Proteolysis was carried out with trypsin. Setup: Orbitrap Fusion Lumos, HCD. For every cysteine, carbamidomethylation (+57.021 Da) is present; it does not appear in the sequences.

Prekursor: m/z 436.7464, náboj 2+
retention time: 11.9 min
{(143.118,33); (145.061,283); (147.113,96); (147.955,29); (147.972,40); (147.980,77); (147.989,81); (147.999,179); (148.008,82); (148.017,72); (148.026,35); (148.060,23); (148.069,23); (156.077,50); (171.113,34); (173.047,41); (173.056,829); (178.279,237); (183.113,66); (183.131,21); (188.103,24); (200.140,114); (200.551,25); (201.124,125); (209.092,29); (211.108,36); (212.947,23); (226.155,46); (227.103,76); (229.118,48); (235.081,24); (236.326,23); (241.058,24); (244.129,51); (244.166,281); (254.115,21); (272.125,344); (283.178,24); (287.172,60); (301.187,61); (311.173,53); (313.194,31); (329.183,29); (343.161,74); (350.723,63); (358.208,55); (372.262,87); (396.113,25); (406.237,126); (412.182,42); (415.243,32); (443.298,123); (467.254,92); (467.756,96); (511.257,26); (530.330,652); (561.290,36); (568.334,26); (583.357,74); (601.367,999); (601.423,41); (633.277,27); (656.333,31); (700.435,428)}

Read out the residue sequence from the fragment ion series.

The precursor at m/z 436.7464 with charge 2+ has a neutral mass of 871.478 Da.

y series (read from the C-terminus; start 19.018, water plus a proton):
y1 147.113: +128.095 = K
y2 244.166: +97.053 = P
y3 372.262: +128.096 = K
y4 443.298: +71.036 = A
y5 530.330: +87.032 = S
y6 601.367: +71.037 = A
y7 700.435: +99.068 = V
Between the last y ion and the whole peptide (MH+): 172.05 = a gap (could be D + G, in either order)

b series, N-terminal residue first, counted from a proton (1.007):
b? 173.056: +172.049 = a gap (could be D + G, in either order)
b? 272.125: +99.069 = V
b? 343.161: +71.036 = A

Putting the steps together: [172.049 Da]VASAKPK. This is not a full sequence.

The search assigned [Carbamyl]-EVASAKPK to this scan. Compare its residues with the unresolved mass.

- [Carbamyl]-E: calculated 172.048, observed 172.049
Calculated mass 871.476 Da; observed 871.478 Da.

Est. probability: 0.90
Fragment annotation: 143.12 = int. VA-CO, 145.06 = a1+, 147.11 = y1+, 171.11 = int. VA, 173.06 = b1+, 200.14 = int. AK, 226.16 = y2-H2O+, 244.13 = a2+, 244.17 = y2+, 254.12 = b2-H2O+, 272.13 = b2+, 287.17 = int. SAK, 301.19 = y6++, 329.18 = int. VASA, 343.16 = b3+, 350.72 = y7++, 358.21 = int. ASAK, 372.26 = y3+, 412.18 = b4-H2O+, 443.30 = y4+, 530.33 = y5+, 583.36 = y6-H2O+, 601.37 = y6+, 700.44 = y7+